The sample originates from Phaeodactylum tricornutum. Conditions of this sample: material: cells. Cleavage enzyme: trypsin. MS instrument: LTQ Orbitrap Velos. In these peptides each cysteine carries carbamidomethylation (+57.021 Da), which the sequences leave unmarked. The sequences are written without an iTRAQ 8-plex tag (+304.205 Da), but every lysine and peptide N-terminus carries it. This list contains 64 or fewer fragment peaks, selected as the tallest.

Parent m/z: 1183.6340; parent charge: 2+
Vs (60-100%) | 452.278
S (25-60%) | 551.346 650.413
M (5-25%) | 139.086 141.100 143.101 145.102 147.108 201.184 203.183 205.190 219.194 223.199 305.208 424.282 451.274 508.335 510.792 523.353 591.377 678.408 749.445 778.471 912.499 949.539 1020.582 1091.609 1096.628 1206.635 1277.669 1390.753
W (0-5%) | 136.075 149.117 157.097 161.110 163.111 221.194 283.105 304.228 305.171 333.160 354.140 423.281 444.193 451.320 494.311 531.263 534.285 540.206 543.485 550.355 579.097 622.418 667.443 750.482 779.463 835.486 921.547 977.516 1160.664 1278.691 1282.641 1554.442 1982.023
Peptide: FVVQGNAADAIYASM[Oxidation]GK
Probability correct: 99%
Modifications: oxidation on M15; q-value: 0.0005; Source protein: Mitochondrial phosphate carrier protein (PTTT1_LOCUS47326, A0A8J9SF90)
Fragment annotation:
* 136.075 = Y immonium
* 305.208 = tag ion
* 424.282 = a1
* 451.320 = y1
* 452.278 = b1
* 508.335 = y2
* 523.353 = a2
* 551.346 = b2
* 591.377 = y3-CH4SO
* 622.418 = a3
* 650.413 = b3
* 678.408 = y4-CH4SO
* 749.445 = y5-CH4SO
* 750.482 = a4
* 778.471 = b4
* 835.486 = b5
* 912.499 = y6-CH4SO
* 949.539 = b6
* 1091.609 = b8
* 1096.628 = y8-CH4SO
* 1206.635 = b9
* 1277.669 = b10
* 1390.753 = b11